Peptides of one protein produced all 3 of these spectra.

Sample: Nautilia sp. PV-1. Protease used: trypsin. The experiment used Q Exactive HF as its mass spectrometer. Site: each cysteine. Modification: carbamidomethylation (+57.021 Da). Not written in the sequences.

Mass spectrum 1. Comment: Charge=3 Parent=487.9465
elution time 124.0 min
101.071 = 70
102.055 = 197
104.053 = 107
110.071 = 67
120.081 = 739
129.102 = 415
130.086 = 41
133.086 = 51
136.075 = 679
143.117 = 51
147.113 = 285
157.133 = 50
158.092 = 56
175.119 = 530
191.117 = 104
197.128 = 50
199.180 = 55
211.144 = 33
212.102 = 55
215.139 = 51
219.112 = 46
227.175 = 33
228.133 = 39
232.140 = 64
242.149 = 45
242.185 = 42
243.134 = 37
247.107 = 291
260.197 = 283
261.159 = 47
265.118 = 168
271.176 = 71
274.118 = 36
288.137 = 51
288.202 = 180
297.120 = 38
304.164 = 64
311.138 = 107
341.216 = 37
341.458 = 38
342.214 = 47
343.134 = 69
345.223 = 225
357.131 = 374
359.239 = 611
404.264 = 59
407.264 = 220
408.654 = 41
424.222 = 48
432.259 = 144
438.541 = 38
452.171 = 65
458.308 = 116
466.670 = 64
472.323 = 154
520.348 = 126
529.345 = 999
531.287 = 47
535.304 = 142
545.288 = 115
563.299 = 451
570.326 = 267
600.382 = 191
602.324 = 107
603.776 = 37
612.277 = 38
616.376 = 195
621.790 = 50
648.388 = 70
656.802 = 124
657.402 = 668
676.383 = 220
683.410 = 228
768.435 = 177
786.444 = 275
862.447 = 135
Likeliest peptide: KFGVMIEGAGLALR - confident
Marked peaks:
y1: 175.119
y2: 288.202
y3: 359.239
y4: 472.323
y5: 529.345
y6: 600.382
y7: 657.402
y8: 786.444
b4: 432.259
b5: 563.299
b6: 676.383
b8: 862.447
y1-NH3: 158.092
y2-NH3: 271.176
y3-NH3: 342.214
y8-H2O: 768.435
b5-H2O: 545.288
a4: 404.264
a5: 535.304
a6: 648.388
IE-CO internal: 215.139
AGL internal: 242.149
IE internal: 243.134
GVM internal: 288.137
FGV internal: 304.164
E immonium: 102.055
M immonium: 104.053
F immonium: 120.081

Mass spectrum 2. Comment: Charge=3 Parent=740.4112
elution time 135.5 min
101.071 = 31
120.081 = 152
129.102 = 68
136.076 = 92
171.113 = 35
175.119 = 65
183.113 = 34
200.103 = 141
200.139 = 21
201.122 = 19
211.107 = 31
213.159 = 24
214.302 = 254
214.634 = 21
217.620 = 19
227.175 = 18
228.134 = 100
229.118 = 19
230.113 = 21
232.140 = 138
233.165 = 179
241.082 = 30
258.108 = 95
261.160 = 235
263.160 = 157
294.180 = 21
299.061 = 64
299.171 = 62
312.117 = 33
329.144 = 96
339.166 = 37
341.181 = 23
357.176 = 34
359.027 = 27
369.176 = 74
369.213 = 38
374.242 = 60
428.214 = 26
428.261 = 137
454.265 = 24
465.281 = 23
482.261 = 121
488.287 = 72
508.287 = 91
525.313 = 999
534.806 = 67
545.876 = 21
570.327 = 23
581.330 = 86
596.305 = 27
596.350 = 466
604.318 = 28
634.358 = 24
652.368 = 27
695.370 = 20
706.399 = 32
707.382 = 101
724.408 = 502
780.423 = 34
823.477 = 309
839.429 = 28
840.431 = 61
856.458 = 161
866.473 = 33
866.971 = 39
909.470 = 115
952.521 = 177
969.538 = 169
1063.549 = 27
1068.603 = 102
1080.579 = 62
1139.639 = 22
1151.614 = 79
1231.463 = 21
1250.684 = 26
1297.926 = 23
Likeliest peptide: FLINPDGVIVAQEVQAPPVGR - confident
Marked peaks:
y1: 175.119
y2: 232.140
y4: 428.261
y4^2+: 214.634
y5: 525.313
y5^2+: 263.160
y6: 596.350
y7: 724.408
y8: 823.477
y9: 952.521
y10: 1080.579
y11: 1151.614
y12: 1250.684
y17^2+: 866.473
b2: 261.160
b3: 374.242
b4: 488.287
b8: 856.458
b9: 969.538
b10: 1068.603
b11: 1139.639
y5-NH3: 508.287
y7-NH3: 707.382
y10-NH3: 1063.549
b8-NH3: 839.429
a2: 233.165
VA internal: 171.113
AQ internal: 200.103
IN-CO internal: 200.139
EV-CO internal: 201.122
EV-H2O internal: 211.107
VI internal: 213.159
LI internal: 227.175
IN internal: 228.134
EV internal: 229.118
QE-CO internal: 230.113
QE internal: 258.108
PPV internal: 294.180
VAQ internal: 299.171
AQE internal: 329.144
QEV-H2O internal: 339.166
QEV internal: 357.176
PDGV internal: 369.176
VAQE internal: 428.214
PDGVI internal: 482.261
PDGVIV internal: 581.330
Q immonium: 101.071
F immonium: 120.081
y17^2+ M+1: 866.971

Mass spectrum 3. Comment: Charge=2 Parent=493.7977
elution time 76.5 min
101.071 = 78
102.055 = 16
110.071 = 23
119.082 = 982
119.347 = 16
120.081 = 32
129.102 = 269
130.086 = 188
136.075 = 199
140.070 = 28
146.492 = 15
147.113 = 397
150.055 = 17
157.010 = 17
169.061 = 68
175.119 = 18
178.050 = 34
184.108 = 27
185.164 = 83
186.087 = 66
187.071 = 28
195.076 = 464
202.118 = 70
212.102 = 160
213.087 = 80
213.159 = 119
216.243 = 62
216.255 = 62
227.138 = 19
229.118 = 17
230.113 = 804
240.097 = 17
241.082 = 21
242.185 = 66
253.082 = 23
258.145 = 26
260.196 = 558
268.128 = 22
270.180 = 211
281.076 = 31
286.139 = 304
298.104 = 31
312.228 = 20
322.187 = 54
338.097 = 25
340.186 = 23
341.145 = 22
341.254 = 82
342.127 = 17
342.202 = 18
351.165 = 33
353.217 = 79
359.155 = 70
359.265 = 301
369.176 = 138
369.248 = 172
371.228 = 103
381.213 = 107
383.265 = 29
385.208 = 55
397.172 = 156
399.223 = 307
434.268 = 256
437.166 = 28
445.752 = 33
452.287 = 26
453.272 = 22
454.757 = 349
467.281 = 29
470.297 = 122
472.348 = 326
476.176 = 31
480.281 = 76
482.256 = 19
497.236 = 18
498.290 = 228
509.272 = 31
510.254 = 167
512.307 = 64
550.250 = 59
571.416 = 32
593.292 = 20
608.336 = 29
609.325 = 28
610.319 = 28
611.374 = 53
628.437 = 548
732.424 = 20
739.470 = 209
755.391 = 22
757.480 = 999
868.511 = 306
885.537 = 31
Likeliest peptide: TQEGVLVLK - confident
Marked peaks:
y1: 147.113
y2: 260.196
y3: 359.265
y4: 472.348
y5: 571.416
y6: 628.437
y7: 757.480
y8: 885.537
b2: 230.113
b3: 359.155
y1-H2O: 129.102
y1-NH3: 130.086
y2-H2O: 242.185
y3-H2O: 341.254
y7-H2O: 739.470
y8-NH3: 868.511
y8-H2O^2+: 434.268
b2-H2O: 212.102
b2-NH3: 213.087
b3-H2O: 341.145
b3-NH3: 342.127
b5-H2O: 497.236
b6-H2O: 610.319
a2: 202.118
EG-H2O internal: 169.061
VL-CO internal: 185.164
EG internal: 187.071
VL internal: 213.159
EGV-H2O internal: 268.128
GVL internal: 270.180
EGV internal: 286.139
VLV internal: 312.228
GVLV internal: 369.248
EGVL internal: 399.223
Q immonium: 101.071
E immonium: 102.055

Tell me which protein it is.
Alkyl hydroperoxide reductase C (NAMH_0546, B9L8K4, Nautilia profundicola).

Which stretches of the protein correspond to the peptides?
TQEGVLVLK (29-37), KFGVMIEGAGLALR (140-153), FLINPDGVIVAQEVQAPPVGR (156-176).

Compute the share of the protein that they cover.
18% coverage, from 44 of 250 residues.